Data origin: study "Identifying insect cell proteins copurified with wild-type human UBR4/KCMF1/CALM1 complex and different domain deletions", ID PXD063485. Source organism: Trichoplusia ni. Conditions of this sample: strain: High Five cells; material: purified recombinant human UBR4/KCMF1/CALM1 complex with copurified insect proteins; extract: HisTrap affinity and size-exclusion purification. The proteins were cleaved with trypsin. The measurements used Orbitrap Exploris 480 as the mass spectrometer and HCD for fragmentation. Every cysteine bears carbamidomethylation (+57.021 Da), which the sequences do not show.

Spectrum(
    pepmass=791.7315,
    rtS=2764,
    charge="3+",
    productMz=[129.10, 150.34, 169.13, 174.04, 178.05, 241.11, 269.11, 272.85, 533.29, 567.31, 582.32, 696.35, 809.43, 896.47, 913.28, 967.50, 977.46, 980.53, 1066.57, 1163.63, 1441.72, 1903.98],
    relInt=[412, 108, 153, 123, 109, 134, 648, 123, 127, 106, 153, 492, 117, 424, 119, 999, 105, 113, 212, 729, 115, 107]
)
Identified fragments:
533.29 y4
696.35 y5
809.43 y6
896.47 y7
967.50 y8
1066.57 y9
1163.63 y10
582.32 y10^2
269.11 b2
977.46 b9-18
241.11 a2
Top hit: MHQQGKPTSTNPVASIYAWTR
Probability correct: 90%
Modified residues: none
Precursor error: +1.3 ppm
Share of listed intensity explained: 72%
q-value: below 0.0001
Order taken from the database: M1-H2, Q3-N11, A18-R21